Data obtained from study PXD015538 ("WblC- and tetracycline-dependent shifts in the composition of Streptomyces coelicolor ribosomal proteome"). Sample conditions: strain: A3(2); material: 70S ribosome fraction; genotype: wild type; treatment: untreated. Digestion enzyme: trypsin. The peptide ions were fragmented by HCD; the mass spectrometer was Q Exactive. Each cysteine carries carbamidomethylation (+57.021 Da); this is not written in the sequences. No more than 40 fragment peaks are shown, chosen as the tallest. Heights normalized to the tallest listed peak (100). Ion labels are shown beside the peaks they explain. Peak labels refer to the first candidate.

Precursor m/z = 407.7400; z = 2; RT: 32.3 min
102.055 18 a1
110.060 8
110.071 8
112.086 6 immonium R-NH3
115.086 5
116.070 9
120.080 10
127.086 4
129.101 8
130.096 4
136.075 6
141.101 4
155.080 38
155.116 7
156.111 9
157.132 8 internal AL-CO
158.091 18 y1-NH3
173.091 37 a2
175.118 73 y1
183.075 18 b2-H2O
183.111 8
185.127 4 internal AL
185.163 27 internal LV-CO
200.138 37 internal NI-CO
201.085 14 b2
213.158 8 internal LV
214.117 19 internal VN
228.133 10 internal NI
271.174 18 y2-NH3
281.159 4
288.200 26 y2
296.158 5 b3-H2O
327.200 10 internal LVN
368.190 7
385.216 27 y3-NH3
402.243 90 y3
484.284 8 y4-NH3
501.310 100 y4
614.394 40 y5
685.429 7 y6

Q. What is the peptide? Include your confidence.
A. EALVNIR
Est. probability: 0.99